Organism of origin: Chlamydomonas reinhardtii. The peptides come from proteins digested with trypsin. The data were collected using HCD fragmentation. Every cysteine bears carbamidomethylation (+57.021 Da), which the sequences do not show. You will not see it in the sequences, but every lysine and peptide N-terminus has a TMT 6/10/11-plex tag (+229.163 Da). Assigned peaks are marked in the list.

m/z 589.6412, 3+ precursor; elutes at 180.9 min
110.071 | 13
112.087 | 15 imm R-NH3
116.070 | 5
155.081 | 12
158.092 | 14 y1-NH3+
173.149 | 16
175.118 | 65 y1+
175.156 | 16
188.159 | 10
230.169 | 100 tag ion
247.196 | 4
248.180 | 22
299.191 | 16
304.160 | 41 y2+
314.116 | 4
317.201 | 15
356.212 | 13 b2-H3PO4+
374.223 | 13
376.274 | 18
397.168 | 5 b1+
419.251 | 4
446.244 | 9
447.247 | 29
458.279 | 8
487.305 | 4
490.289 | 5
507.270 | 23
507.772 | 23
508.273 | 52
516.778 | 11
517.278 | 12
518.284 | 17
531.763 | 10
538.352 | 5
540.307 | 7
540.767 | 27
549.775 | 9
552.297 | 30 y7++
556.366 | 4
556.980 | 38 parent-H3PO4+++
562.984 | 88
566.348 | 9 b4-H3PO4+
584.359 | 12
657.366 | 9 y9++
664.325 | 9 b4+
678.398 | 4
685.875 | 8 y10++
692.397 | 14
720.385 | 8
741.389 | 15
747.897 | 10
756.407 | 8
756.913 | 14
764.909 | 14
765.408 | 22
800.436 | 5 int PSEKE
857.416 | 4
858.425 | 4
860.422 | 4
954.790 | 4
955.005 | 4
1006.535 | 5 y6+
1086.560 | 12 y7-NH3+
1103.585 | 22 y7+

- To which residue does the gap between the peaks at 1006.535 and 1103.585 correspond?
  The gap comes to 97.050. The residue that fits is proline (P), residue mass 97.053.

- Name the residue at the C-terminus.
  R = arginine.

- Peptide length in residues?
  Peptide length = 11 residues.

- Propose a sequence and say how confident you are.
  S[Phospho]GPLPSEKEER (prob. 0.99)

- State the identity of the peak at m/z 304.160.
  The peak at m/z 304.160 belongs to y2+, i.e. the last 2 residues (ER), charge 1+.

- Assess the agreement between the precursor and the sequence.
  The computed m/z is 589.6412; the error is therefore 0.0 ppm.

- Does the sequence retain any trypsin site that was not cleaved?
  1 altogether: after K8.

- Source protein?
  Uncharacterized protein (CHLRE_03g185150v5, A8IRJ4), residues 331 to 341.